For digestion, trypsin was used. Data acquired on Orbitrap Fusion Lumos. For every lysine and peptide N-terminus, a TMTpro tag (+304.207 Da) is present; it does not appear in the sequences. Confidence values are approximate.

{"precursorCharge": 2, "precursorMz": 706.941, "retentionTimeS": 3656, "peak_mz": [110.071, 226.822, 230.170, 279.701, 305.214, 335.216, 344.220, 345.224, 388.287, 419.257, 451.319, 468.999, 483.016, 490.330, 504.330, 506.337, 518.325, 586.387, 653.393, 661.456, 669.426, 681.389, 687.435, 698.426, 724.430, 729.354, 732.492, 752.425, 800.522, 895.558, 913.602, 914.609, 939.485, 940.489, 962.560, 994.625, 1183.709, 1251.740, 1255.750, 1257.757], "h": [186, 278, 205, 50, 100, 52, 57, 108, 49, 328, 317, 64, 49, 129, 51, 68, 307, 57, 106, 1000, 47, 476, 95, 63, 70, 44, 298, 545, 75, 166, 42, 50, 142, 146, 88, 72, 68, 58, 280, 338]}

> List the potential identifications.
NVYAPLK - 99%

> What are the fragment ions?
| m/z | ion |
|---|---|
| 305.214 | whole tag |
| 419.257 | b1 |
| 451.319 | y1 |
| 490.330 | a2 |
| 518.325 | b2 |
| 653.393 | a3 |
| 661.456 | y3 |
| 681.389 | b3 |
| 698.426 | precursor-NH3 2+ |
| 724.430 | a4 |
| 732.492 | y4 |
| 752.425 | b4 |
| 895.558 | y5 |
| 962.560 | b6 |
| 994.625 | y6 |

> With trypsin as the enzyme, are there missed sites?
No missed sites.

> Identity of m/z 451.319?
The ion y1 accounts for m/z 451.319: the last residue (K), charge 1+.

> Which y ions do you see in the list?
y1, y3, y4, y5 and y6.